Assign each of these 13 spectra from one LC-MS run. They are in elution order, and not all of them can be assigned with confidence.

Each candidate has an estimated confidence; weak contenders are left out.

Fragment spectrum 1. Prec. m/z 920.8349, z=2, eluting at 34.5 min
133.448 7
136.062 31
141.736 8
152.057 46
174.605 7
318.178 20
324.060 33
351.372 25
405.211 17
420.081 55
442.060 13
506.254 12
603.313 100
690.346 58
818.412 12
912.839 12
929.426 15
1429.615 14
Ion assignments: y(7) at 603.313; y(8) at 690.346; y(4) at 318.178; y(5) at 405.211; y(9) at 818.412; y(6) at 506.254
Candidate: S[+79.9663]QSS[+79.9663]DTEQQSPTSGGGK
Reliability: 25%
Alternative assignments: S[+79.9663]QS[+79.9663]SDTEQQSPTSGGGK (20%); SQS[+79.9663]S[+79.9663]DTEQQSPTSGGGK (20%); S[+79.9663]QSSDT[+79.9663]EQQSPTSGGGK (10%)

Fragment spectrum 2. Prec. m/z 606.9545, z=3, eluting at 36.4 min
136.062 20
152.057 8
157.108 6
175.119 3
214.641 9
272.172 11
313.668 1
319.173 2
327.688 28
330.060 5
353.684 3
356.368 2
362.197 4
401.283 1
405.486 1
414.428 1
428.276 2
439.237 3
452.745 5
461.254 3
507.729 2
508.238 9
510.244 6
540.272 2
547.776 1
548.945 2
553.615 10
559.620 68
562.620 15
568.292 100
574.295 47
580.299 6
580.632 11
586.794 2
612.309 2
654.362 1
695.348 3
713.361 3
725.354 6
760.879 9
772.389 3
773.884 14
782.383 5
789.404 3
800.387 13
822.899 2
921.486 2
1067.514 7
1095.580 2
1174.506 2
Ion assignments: prec-H3PO4^3 at 574.295; y(5)^2 at 327.688; b(15)-H3PO4^2 at 773.884; b(8) at 800.387; y(2) at 272.172; y(3)^2 at 214.641; b(11)-H3PO4 at 1067.514; b(14)-H3PO4^2 at 725.354; y(8)^2 at 510.244; y(1)-H2O at 157.108; b(8)-H2O at 782.383; y(6)-H3PO4^2 at 362.197; b(7)-H2O at 695.348; y(8)-H3PO4^2 at 461.254; b(7) at 713.361; y(1) at 175.119; y(3) at 428.276; y(8)-H3PO4 at 921.486; y(5)-NH3^2 at 319.173; y(5) at 654.362; b(6)^2 at 313.668
Candidate: RPAEATSSPTS[+79.9663]PERPR
Reliability: 95%

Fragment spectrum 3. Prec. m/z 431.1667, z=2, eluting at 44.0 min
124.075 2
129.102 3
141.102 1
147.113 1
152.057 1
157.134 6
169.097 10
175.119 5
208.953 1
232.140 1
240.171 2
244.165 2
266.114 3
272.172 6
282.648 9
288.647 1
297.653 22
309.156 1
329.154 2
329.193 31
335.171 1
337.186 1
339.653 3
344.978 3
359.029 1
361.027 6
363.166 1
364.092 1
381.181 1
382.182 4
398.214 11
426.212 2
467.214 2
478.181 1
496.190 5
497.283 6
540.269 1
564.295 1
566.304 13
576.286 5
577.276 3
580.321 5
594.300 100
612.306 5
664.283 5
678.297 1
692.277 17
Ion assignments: y(3) at 329.193; y(4)-H3PO4 at 398.214; b(2)-H3PO4 at 169.097; y(5)-H3PO4 at 497.283; y(1) at 175.119; y(6)-H3PO4 at 664.283; y(4) at 496.190; prec-H3PO4^2 at 382.182; y(2) at 232.140; y(4)-H2O at 478.181
Candidate: VS[+79.9663]VS[+79.9663]PGR
Reliability: 99%

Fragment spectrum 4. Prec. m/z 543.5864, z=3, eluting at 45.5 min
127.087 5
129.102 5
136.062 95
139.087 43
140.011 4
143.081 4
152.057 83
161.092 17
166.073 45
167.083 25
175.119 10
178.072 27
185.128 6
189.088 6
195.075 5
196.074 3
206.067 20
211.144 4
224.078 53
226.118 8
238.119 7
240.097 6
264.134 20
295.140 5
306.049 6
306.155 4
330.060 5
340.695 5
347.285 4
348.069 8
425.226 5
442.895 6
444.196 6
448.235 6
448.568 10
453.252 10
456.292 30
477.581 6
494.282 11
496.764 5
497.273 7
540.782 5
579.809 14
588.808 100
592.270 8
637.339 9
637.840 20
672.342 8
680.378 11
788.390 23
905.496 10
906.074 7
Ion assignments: y(11)^2 at 588.808; y(4) at 456.292; a(2) at 161.092; y(11)-H2O^2 at 579.809; y(6) at 680.378; y(8)^2 at 453.252; y(1) at 175.119; y(8) at 905.496; y(12)^2 at 637.339; b(2) at 189.088; y(9)^2 at 496.764; y(12)^3 at 425.226; y(6)^2 at 340.695
Candidate: TSS[+79.9663]PPSSPQHSPALR
Reliability: 90%
Alternative assignments: TS[+79.9663]SPPSSPQHSPALR (5%)

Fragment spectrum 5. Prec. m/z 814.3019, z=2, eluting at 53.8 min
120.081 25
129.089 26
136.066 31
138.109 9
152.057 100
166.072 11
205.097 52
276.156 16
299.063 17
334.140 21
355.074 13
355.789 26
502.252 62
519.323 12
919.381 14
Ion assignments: y(4) at 502.252; b(2) at 205.097; F immonium at 120.081; b(3) at 334.140; y(2) at 276.156; y(8)-H3PO4 at 919.381
Candidate: FGEYNSNM[+15.9949]S[+79.9663]PEEK
Reliability: 70%
Alternative assignments: FGEYNS[+79.9663]NM[+15.9949]SPEEK (20%)

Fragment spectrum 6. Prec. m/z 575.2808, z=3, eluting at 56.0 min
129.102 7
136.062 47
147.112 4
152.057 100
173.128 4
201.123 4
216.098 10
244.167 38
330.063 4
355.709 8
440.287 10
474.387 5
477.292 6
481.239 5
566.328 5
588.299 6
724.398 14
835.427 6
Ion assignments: y(2) at 244.167; y(8)-H3PO4 at 724.398; internal GTG at 216.098; y(4) at 440.287; y(1)-H2O at 129.102; b(6) at 588.299; y(6)-H3PO4 at 566.328; b(2) at 201.123; y(1) at 147.112; a(2) at 173.128
Candidate: ISTASQVSQGTGS[+79.9663]PVPK
Reliability: 85%

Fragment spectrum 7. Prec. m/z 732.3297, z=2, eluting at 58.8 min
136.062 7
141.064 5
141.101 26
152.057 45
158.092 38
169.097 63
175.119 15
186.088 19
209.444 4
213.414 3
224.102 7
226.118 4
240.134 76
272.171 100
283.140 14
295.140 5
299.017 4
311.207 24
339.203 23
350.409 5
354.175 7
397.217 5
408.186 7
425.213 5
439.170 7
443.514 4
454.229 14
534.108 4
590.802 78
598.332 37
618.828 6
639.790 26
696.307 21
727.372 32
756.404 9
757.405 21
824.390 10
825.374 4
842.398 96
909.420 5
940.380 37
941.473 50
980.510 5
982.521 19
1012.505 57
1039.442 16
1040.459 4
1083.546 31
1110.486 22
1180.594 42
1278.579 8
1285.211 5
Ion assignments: y(2) at 272.171; y(8)-H3PO4 at 842.398; y(12)-H3PO4^2 at 590.802; internal APA at 240.134; internal AP at 169.097; y(10)-H3PO4 at 1012.505; y(9)-H3PO4 at 941.473; y(12)-H3PO4 at 1180.594; a(2) at 158.092; y(8) at 940.380; y(6)-H3PO4 at 598.332; y(7)-H3PO4 at 727.372; y(11)-H3PO4 at 1083.546; y(12)^2 at 639.790; internal AP-CO at 141.101; internal PAAV at 339.203; y(10) at 1110.486; y(6) at 696.307; b(2) at 186.088; y(9) at 1039.442; y(1) at 175.119; b(3) at 283.140; internal PAAVD at 454.229; y(12) at 1278.579; b(5)-NH3 at 408.186; y(3) at 439.170; b(4) at 354.175; b(5) at 425.213; a(5) at 397.217; b(9) at 825.374
Candidate: NAPAAVDEGSIS[+79.9663]PR
Reliability: 98%

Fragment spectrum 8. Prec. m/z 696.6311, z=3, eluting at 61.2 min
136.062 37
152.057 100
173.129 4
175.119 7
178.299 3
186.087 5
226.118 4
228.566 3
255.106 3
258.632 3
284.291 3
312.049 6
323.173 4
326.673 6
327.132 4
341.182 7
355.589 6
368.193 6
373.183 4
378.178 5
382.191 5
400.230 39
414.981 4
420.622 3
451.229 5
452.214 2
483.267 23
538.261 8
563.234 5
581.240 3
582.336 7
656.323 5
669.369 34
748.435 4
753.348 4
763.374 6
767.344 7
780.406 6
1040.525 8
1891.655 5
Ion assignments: y(3) at 400.230; y(6)-H3PO4 at 669.369; y(4)-H3PO4 at 483.267; y(5)-H3PO4 at 582.336; y(1) at 175.119; y(6) at 767.344; b(4)-H2O at 368.193; b(2) at 186.087; y(4)-H2O at 563.234; y(4) at 581.240; b(3)-H2O at 255.106
Candidate: QGSITS[+79.9663]PQANEQSVT[+79.9663]PQR
Reliability: 55%
Alternative assignments: QGS[+79.9663]ITSPQANEQSVT[+79.9663]PQR (20%); QGSIT[+79.9663]SPQANEQSVT[+79.9663]PQR (10%)

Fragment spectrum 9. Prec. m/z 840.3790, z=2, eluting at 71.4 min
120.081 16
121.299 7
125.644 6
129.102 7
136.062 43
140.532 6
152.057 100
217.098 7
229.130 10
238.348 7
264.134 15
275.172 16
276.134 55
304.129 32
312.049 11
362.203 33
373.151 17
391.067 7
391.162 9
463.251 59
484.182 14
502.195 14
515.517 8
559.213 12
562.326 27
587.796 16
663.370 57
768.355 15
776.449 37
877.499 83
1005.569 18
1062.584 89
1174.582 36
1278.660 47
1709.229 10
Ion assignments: y(11) at 1062.584; y(9) at 877.499; y(5) at 463.251; y(7) at 663.370; y(13) at 1278.660; y(8) at 776.449; y(12)-NH3 at 1174.582; y(4) at 362.203; b(3)-H3PO4 at 304.129; y(6) at 562.326; y(10) at 1005.569; y(12)-NH3^2 at 587.796; F immonium at 120.081; y(3) at 275.172; b(4)-H3PO4 at 391.162; y(1)-H2O at 129.102
Candidate: S[+79.9663]SFSEGQTLTVTSGAK
Reliability: 50%
Alternative assignments: SS[+79.9663]FSEGQTLTVTSGAK (45%)

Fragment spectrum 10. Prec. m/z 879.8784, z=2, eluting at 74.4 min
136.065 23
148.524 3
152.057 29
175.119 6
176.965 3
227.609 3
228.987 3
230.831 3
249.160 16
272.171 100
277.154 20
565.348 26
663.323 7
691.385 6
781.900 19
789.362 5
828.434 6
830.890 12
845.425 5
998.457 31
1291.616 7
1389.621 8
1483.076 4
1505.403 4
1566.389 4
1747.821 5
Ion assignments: y(2) at 272.171; b(9)-H3PO4 at 998.457; y(5)-H3PO4 at 565.348; b(2) at 277.154; a(2) at 249.160; prec-H3PO4^2 at 830.890; b(12)-H3PO4 at 1389.621; y(5) at 663.323; y(1) at 175.119; y(7)-H3PO4 at 789.362
Candidate: IYLESEHGS[+79.9663]PLT[+79.9663]PR
Reliability: 90%

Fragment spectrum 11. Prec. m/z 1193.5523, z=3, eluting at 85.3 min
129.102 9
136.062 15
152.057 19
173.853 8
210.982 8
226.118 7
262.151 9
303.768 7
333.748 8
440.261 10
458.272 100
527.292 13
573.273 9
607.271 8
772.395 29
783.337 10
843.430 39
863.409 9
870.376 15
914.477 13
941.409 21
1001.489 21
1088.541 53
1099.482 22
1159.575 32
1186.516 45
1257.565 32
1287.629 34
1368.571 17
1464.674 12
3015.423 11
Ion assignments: y(4) at 458.272; y(12)-H3PO4 at 1088.541; y(12) at 1186.516; y(9)-H3PO4 at 843.430; y(14)-H3PO4 at 1287.629; y(13)-H3PO4 at 1159.575; y(13) at 1257.565; y(8)-H3PO4 at 772.395; y(11) at 1099.482; y(9) at 941.409; y(14)-NH3 at 1368.571; y(8) at 870.376; y(5)-H3PO4 at 527.292; y(10)-H3PO4 at 914.477; y(4)-H2O at 440.261; y(7) at 783.337; y(2) at 262.151; internal PAG at 226.118
Candidate: INKTS[+79.9663]PVTASDPAGPSYAAATLQASSAASSAS[+79.9663]PVSR
Reliability: 45%
Alternative assignments: INKTSPVTAS[+79.9663]DPAGPSYAAATLQASSAASSAS[+79.9663]PVSR (15%); INKTSPVTASDPAGPSY[+79.9663]AAATLQASSAASSAS[+79.9663]PVSR (5%); INKT[+79.9663]SPVTASDPAGPSYAAATLQASSAASSAS[+79.9663]PVSR (5%)

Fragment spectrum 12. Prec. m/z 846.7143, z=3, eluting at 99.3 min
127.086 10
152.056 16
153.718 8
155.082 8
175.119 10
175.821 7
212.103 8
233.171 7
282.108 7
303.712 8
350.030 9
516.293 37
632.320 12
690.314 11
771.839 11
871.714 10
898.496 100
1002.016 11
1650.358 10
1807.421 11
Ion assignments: y(8) at 898.496; b(15)-H3PO4^2 at 771.839; a(2) at 127.086; y(1) at 175.119; b(3) at 212.103; b(2) at 155.082
Candidate: GPGEPDS[+79.9663]PTPLHPPT[+79.9663]PPILSTDR
Reliability: 25%
Alternative assignments: GPGEPDS[+79.9663]PT[+79.9663]PLHPPTPPILSTDR (20%); GPGEPDSPT[+79.9663]PLHPPT[+79.9663]PPILSTDR (15%)

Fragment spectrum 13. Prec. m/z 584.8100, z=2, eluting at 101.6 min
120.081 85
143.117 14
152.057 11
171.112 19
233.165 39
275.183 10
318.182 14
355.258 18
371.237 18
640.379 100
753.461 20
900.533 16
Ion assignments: y(6)-H3PO4 at 640.379; F immonium at 120.081; y(7)-H3PO4 at 753.461; b(2) at 171.112; y(3) at 371.237; y(8)-H3PO4 at 900.533; a(2) at 143.117; b(3) at 318.182
Candidate: VAFISLS[+79.9663]PVR
Reliability: 65%
Alternative assignments: VAFIS[+79.9663]LSPVR (25%)

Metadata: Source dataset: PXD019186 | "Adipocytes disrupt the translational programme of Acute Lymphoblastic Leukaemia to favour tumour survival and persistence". Sample source (organism): Homo sapiens. The study asks how bone marrow adipocytes change the signalling of acute lymphoblastic leukaemia cells. Nalm-6 cells were co-cultured with 3T3-L1 adipocytes or pre-adipocytes for 24 or 72 h, then profiled by label-free phosphoproteomics. There were two biological replicates per condition, each injected twice. Recorded for this sample: strain: Nalm-6; material: leukaemia cells isolated from co-culture; health: acute lymphoblastic leukaemia; medium: RPMI 1640 with 10% FBS; extract: phosphopeptides (TiO2 enrichment). Proteins were subjected to digestion with trypsin. The spectra were recorded on Q Exactive.